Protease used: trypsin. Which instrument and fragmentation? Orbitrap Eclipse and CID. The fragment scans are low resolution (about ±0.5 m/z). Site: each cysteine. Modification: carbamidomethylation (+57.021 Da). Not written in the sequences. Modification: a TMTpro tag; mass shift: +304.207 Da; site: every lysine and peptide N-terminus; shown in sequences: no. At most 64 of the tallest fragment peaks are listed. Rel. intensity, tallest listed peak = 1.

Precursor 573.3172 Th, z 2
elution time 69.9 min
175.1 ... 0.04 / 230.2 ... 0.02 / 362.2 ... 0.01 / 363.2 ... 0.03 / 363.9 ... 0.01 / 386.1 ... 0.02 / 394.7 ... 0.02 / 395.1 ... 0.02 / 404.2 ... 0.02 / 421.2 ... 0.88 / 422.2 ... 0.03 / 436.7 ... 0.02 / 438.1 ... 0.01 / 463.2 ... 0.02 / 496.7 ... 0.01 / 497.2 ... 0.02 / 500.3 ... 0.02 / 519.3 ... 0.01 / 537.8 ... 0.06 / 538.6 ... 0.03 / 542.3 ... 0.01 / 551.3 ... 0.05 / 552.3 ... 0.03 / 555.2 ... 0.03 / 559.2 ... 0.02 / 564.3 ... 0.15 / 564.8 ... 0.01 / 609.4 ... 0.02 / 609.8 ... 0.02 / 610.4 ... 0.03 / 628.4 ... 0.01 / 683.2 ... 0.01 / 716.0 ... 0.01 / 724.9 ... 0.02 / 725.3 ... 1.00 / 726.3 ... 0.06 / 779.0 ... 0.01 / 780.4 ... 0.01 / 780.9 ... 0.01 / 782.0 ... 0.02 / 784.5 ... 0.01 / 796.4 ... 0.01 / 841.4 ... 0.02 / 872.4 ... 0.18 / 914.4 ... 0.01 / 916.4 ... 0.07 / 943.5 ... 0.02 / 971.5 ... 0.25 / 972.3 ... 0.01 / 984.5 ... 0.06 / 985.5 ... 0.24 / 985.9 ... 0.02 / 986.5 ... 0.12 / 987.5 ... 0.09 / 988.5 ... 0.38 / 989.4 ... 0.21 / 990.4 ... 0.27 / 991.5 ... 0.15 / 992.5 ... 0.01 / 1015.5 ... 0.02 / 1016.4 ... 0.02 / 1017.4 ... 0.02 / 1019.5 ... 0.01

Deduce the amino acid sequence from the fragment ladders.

The precursor sits at m/z 573.3172 with charge 2+, so the neutral mass is 1144.620 Da.

From a start of one proton (1.007), the b ions read from the N-terminal end:
b2 463.2: +462.2 = a gap, perhaps A + S, or G + T, after taking off the terminal +304.21
b3 610.4: +147.2 = F
b4 725.3: +114.9 = D
b5 872.4: +147.1 = F
b6 971.5: +99.1 = V
The gap from the last b ion to the whole peptide (MH+, less water) is 156.1, which corresponds to R

Result: [462.2]FDFVR, incomplete where a mass is shown.

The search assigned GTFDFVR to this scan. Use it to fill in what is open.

Gap 462.2 -> [TMTpro]-GT (462.276)
Its calculated mass is 1144.620 Da, and the precursor gives 1144.620.

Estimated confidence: almost certain, 99%
Marked peaks:
mz,ion
725.3,b4
421.2,y3
971.5,b6
872.4,b5
564.3,prec-H2O 2+
726.3,b4 M+1
175.1,y1
610.4,b3
422.2,y3 M+1
463.2,b2
972.3,b6 M+1